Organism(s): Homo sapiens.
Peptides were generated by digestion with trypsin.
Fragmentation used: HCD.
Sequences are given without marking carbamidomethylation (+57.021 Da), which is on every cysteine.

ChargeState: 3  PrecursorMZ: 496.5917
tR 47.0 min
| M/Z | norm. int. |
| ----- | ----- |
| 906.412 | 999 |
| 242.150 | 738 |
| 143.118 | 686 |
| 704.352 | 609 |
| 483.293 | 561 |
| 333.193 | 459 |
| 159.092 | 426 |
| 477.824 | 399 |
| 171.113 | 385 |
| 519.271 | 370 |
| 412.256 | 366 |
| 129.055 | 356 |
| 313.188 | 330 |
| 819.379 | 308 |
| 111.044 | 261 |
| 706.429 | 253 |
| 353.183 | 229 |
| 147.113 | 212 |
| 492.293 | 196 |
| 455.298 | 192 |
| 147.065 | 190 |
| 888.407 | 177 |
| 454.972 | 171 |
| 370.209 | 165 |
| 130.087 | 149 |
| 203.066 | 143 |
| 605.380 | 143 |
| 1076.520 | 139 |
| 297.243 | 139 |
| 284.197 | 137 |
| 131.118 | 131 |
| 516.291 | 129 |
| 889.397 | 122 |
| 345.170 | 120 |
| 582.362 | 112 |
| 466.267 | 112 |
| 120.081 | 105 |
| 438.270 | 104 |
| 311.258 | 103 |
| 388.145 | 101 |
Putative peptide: AVLQAVSDGQWWK [very strong]
Mods: none | Molecular formula: C69H102N18O19 | Share of listed intensity explained: 70% | Cleavages seen: 10 of 12 | Protein: NBAS subunit of NRZ tethering complex (NBAS, A2RRP1)
Fragment assignments: 906.412 = y7+; 242.150 = int LQ; 143.118 = a2+; 704.352 = y5+; 483.293 = b5+; 333.193 = y2+; 159.092 = imm. W; 171.113 = b2+; 519.271 = y3+; 412.256 = b4+; 313.188 = int LQA; 819.379 = y6+; 147.113 = y1+; 455.298 = a5+; 888.407 = y7-H2O+; 130.087 = y1-NH3+; 203.066 = int SD; 1076.520 = y9+; 284.197 = b3+; 582.362 = b6+; 466.267 = b5-NH3+; 388.145 = int SDGQ